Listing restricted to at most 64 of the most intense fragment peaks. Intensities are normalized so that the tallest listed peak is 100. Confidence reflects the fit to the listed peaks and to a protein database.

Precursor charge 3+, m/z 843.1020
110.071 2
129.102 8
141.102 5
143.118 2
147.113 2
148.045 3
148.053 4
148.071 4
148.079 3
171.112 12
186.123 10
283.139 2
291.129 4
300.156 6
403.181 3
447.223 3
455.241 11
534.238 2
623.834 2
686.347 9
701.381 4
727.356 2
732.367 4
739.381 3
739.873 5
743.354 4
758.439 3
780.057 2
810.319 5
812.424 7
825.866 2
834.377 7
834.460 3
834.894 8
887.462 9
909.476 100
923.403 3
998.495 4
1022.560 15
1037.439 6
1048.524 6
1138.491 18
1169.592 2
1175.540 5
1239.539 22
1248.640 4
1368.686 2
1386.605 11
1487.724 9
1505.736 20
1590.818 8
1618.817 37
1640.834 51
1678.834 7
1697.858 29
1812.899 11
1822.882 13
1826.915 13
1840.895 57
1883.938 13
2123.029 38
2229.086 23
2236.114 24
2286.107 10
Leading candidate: K(+57.02)ISSEVWPPAESHLPPESQPVR
Estimated probability: 0.15
Not ruled out: KISSE(+57.02)VWPPAESHLPPESQPVR (confidence 0.15)
Precursor neutral mass: 2526.284 Da
Annotated peaks, taking the likeliest candidate:
y3²⁺ 186.123
y7 812.424
y8 909.476
y8²⁺ 455.241
y9 1022.560
y11²⁺ 623.834
y15 1640.834
y16 1826.915
y20 2229.086
b6 701.381
b7 887.462
b12 1368.686
b13 1505.736
b14 1618.817
b2-H2O²⁺ 141.102
b13-H2O 1487.724
b15-H2O 1697.858
b20-H2O 2236.114
a14 1590.818
int(SSEV) 403.181
imm H 110.071

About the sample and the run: The sample material stems from Mus musculus. Recorded for this sample: material: CD4+ effector T cells; extract: Strep-Tactin affinity purification of PD-1 complexes. Proteolytic enzyme: trypsin. MS/MS acquired on Orbitrap Fusion Lumos. Peaks come from MaxQuant's processed lists, in which most multiply charged fragments are given as 1+.